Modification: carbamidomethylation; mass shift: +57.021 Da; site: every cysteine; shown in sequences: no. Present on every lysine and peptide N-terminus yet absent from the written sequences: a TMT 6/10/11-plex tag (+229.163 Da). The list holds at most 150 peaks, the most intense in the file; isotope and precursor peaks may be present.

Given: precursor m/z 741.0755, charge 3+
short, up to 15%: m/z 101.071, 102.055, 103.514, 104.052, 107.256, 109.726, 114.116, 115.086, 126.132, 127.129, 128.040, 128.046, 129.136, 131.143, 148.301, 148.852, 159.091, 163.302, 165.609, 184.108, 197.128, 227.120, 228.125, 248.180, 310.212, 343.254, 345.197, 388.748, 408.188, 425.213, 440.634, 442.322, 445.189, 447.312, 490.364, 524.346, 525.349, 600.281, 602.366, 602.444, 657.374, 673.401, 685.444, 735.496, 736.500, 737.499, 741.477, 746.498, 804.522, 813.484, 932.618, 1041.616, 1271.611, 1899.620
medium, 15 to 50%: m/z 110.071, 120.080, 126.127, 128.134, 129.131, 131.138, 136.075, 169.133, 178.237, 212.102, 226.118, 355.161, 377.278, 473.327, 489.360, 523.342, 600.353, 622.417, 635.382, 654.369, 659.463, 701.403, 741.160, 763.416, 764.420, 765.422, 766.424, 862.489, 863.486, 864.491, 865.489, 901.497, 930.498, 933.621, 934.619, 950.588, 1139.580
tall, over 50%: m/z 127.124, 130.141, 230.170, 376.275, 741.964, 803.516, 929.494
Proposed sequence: LEQTPMPNMFGSGLLK
Confidence: 0.99
Modifications: only the fixed ones
Monoisotopic mass: 2220.2052 Da
Share of listed intensity explained: 46%
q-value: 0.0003
Protein: Peptidase M20 dimerisation domain-containing protein (PM20D1, A0ABI7XTH0)
Neutral mass: 2220.205 Da
Order not shown by the fragments: E2-Q3, P5-M6, P7-M9
Fragment matches:
101.071	immonium Q
102.055	immonium E
104.052	immonium M
120.080	immonium F
126.127	reporter ion
126.132	reporter ion
127.124	reporter ion
127.129	reporter ion
128.134	reporter ion
129.131	reporter ion
129.136	reporter ion
130.141	reporter ion
131.138	reporter ion
131.143	reporter ion
230.170	whole tag
343.254	b1
376.275	y1
377.278	y1 isotope
489.360	y2
490.364	y2 isotope
600.353	b3
602.444	y3
659.463	y4
701.403	b4
746.498	y5
803.516	y6
804.522	y6 isotope
901.497	a6
929.494	b6
930.498	b6 isotope
950.588	y7

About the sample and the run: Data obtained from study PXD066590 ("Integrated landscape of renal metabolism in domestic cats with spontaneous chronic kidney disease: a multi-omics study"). Biological source: Felis catus. Conditions of this sample: material: kidney cortex. The enzyme used for digestion was trypsin. Data acquired on Orbitrap Fusion Lumos.